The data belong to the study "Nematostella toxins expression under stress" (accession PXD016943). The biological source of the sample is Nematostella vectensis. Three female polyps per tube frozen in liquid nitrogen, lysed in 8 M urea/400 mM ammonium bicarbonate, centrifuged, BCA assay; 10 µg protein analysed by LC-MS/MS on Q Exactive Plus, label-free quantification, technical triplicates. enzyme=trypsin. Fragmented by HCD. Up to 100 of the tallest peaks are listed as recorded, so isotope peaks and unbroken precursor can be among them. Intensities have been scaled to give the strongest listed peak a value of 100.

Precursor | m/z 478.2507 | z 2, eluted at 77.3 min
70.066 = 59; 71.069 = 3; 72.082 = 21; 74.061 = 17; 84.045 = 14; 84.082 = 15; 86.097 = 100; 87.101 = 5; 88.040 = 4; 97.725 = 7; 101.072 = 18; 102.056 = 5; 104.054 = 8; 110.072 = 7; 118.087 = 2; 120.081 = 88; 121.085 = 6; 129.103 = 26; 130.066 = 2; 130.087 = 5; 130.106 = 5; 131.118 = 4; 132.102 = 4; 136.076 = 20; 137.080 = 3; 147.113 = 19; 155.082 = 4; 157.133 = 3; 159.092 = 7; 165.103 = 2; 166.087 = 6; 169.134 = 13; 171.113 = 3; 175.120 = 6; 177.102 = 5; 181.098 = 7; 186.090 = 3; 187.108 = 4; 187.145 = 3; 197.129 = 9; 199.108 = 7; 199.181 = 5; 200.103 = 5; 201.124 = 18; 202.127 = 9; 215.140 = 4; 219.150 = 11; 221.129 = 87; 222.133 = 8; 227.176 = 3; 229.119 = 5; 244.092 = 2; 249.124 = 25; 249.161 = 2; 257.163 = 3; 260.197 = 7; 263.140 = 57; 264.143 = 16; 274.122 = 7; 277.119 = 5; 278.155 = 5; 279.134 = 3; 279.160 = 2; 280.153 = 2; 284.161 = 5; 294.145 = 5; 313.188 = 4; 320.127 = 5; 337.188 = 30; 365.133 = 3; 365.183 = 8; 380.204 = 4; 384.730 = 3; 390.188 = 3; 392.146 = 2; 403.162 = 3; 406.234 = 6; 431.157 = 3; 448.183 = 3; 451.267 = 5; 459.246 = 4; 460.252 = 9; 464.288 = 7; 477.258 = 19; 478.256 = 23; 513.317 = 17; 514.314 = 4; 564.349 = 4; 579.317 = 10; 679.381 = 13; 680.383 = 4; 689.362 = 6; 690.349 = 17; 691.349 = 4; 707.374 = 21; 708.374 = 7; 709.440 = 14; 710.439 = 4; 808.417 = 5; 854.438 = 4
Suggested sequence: FEDIYIR [fairly confident]
Modified residues: none | Calculated monoisotopic mass: 954.4811 Da | Precursor error: +6.0 ppm | Bond coverage: 5 of 6 | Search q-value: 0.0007 | Taxon: Nematostella vectensis | Observed mass: 954.487 Da
Interpreted peaks: 84.045 immonium E-H2O, 86.097 immonium L/I, 87.101 immonium L/I isotope, 88.040 immonium D, 102.056 immonium E, 120.081 immonium F, 121.085 immonium F isotope, 136.076 immonium Y, 137.080 immonium Y isotope, 175.120 y1, 249.124 a2, 277.119 b2, 392.146 b3, 451.267 y3, 564.349 y4, 679.381 y5, 680.383 y5 isotope, 808.417 y6